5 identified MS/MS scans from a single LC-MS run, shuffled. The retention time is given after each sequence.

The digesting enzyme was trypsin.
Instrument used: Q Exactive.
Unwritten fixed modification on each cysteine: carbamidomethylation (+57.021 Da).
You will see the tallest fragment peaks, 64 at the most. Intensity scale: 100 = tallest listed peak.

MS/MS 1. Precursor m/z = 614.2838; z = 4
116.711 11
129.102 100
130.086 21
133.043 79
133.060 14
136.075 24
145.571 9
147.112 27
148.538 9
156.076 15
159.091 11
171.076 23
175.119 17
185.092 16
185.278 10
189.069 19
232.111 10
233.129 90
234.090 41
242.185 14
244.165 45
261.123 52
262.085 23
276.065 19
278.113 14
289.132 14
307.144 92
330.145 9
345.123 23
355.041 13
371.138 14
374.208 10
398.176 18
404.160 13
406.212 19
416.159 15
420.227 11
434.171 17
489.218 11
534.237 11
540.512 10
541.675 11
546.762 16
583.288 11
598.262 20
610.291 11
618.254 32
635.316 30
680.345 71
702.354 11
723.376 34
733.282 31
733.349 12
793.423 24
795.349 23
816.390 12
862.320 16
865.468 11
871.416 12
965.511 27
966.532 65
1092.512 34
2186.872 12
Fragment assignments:
147.112 y1
307.144 y2
406.212 y3
635.316 y6
795.349 y7
398.176 y7^2+
1092.512 y10
546.762 y10^2+
276.065 b2
404.160 b3
618.254 b5
733.282 b6
862.320 b7
129.102 y1-18
130.086 y1-17
289.132 y2-18
133.043 C(cam) immonium
Candidates, best first:
1) DCKDVDECVLKPSICGTAVCK | 99%
tR = 25.2 min

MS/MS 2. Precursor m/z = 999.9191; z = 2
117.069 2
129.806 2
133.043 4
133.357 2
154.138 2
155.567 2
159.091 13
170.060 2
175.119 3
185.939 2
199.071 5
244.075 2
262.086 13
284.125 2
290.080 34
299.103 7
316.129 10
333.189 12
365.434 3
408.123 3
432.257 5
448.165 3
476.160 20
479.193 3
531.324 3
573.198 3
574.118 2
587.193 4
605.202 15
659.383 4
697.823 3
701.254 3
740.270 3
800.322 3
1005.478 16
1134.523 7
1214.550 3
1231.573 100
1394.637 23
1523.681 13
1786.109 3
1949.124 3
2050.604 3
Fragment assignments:
175.119 y1
333.189 y3
432.257 y4
531.324 y5
659.383 y6
1005.478 y9
1134.523 y10
1231.573 y11
1394.637 y12
697.823 y12^2+
1523.681 y13
290.080 b2
476.160 b3
605.202 b4
1214.550 y11-17
587.193 b4-18
133.043 a1
262.086 a2
448.165 a3
284.125 internal-PEG
316.129 internal-EW
479.193 internal-WEY
573.198 internal-PEGCE
701.254 internal-PEGCEQ
159.091 W immonium
Candidates, best first:
1) CEWEYPEGCEQVVTGR | 99%
tR = 27.3 min

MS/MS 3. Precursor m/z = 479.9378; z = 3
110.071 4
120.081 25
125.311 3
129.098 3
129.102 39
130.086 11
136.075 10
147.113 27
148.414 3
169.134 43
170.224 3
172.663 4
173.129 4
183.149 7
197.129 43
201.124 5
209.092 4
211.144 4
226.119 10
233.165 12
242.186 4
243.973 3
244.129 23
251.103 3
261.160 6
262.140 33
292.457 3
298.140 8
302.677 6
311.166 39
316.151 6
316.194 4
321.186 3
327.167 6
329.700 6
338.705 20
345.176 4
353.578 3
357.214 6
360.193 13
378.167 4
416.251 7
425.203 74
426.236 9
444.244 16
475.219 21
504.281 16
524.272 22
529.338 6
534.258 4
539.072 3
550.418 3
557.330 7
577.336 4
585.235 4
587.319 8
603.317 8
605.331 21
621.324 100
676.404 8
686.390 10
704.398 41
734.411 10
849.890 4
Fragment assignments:
147.113 y1
262.140 y2
425.203 y3
524.272 y4
621.324 y5
311.166 y5^2+
734.411 y6
261.160 b2
504.281 b4
605.331 b5
704.398 b6
129.102 y1-18
130.086 y1-17
244.129 y2-18
603.317 y5-18
587.319 b5-18
686.390 b6-18
233.165 a2
577.336 a5
676.404 a6
169.134 internal-PV-28
173.129 internal-TV-28
183.149 internal-LP-28
197.129 internal-PV
201.124 internal-TV
211.144 internal-LP
242.186 internal-LK
298.140 internal-DTV-18
316.151 internal-DTV
327.167 internal-KDT-18
345.176 internal-KDT
357.214 internal-LKD
360.193 internal-PVY
378.167 internal-VYD
444.244 internal-KDTV
475.219 internal-PVYD
120.081 F immonium
136.075 Y immonium
Candidates, best first:
1) FLKDTVLPVYDK | 99%
tR = 29.1 min

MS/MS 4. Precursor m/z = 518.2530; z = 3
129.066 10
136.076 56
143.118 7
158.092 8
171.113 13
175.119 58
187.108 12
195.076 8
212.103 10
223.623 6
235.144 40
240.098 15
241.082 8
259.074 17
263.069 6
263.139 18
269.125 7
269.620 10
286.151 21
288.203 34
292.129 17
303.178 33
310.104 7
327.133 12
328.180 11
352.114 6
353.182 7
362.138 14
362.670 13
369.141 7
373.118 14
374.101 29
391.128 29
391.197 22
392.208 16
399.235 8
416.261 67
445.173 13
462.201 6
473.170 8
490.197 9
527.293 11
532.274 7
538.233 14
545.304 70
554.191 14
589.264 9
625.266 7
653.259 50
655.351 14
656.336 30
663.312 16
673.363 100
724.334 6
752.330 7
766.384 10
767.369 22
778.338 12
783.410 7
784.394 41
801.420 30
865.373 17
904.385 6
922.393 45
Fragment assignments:
175.119 y1
303.178 y2
416.261 y3
545.304 y4
673.363 y5
801.420 y6
263.139 b2
391.197 b3
538.233 b4
653.259 b5
752.330 b6
158.092 y1-17
286.151 y2-17
399.235 y3-17
527.293 y4-18
655.351 y5-18
656.336 y5-17
328.180 y5-18^2+
783.410 y6-18
784.394 y6-17
392.208 y6-18^2+
589.264 b5-64
235.144 a2
625.266 a5
724.334 a6
263.069 internal-M[+15.9949]D
292.129 internal-YQ
362.138 internal-M[+15.9949]DV
391.128 internal-QM[+15.9949]D
490.197 internal-QM[+15.9949]DV
554.191 internal-YQM[+15.9949]D
136.076 Y immonium
Candidates, best first:
1) VYQM[+15.9949]DVQQELQR | 99%
Probable second peptide in the scan: LGSDMEDLR/2 at m/z 518.24, with b2 171.113, y2 288.203, y4 532.274, y5 663.312, y6 778.338, y7 865.373, y8 922.393
tR = 19.5 min

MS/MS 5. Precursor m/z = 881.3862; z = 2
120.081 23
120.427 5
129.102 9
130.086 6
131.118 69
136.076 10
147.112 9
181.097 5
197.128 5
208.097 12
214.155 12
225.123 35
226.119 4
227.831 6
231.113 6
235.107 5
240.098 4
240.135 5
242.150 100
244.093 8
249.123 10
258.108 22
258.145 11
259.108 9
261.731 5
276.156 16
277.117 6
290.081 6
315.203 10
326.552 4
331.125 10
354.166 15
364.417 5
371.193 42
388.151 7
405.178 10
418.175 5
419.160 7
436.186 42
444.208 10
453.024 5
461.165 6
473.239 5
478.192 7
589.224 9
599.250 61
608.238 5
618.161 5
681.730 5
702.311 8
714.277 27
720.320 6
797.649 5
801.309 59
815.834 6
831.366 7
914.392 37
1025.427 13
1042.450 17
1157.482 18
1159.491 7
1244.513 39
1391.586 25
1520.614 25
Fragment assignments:
147.112 y1
276.156 y2
436.186 y3
599.250 y4
714.277 y5
801.309 y6
914.392 y7
1042.450 y8
1157.482 y9
1244.513 y10
1391.586 y11
1520.614 y12
242.150 b2
371.193 b3
720.320 b6
129.102 y1-18
130.086 y1-17
258.145 y2-18
418.175 y3-18
419.160 y3-17
1025.427 y8-17
815.834 y13-18^2+
225.123 b2-17
354.166 b3-17
702.311 b6-18
214.155 a2
235.107 internal-FS
240.098 internal-QE-18
244.093 internal-DQ
249.123 internal-EF-28
258.108 internal-QE
259.108 internal-EF-18
277.117 internal-EF
290.081 internal-CE
331.125 internal-SDQ
405.178 internal-QEF
444.208 internal-SDQL
478.192 internal-FSDQ
120.081 F immonium
136.076 Y immonium
Candidates, best first:
1) LQEFSDQLSDYCEK | 99%
tR = 27.2 min